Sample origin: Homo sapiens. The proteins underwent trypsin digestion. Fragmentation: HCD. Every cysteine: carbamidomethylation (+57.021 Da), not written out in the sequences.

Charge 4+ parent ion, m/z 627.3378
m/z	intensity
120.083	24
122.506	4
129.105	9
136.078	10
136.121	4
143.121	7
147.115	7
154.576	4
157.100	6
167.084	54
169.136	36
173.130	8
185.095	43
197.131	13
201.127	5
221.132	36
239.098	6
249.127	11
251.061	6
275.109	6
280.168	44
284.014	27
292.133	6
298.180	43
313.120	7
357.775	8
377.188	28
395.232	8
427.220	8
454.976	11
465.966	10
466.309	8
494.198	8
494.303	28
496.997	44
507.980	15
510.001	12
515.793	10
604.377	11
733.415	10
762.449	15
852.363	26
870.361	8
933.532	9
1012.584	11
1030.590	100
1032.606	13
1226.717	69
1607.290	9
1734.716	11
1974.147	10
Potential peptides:
#1 TFQYQDSLPSLPVPSLEESLKK	0.90
Precursor error: +8.7 ppm; Explained intensity: 75%; Backbone bonds with an ion: 10 of 21; Protein: Peroxisomal carnitine O-octanoyltransferase (CROT, Q9UKG9)
Labelled peaks:
m/z 120.083: immonium F
m/z 129.105: y1-H2O
m/z 136.078: immonium Y
m/z 147.115: y1
m/z 157.100: int PS-CO
m/z 167.084: int PS-H2O
m/z 169.136: int PV-CO
m/z 173.130: int SL-CO
m/z 185.095: int PS
m/z 197.131: int PV
m/z 201.127: int SL
m/z 221.132: a2
m/z 249.127: b2
m/z 280.168: int SLP-H2O
m/z 292.133: int QY
m/z 298.180: int SLP
m/z 377.188: b3
m/z 395.232: int PSLP
m/z 494.198: int YQDS
m/z 494.303: int PSLPV
m/z 515.793: y9++
m/z 604.377: y5
m/z 733.415: y6
m/z 762.449: y14++
m/z 852.363: b7-H2O
m/z 870.361: b7
m/z 933.532: y8
m/z 1012.584: y9-H2O
m/z 1030.590: y9
m/z 1226.717: y11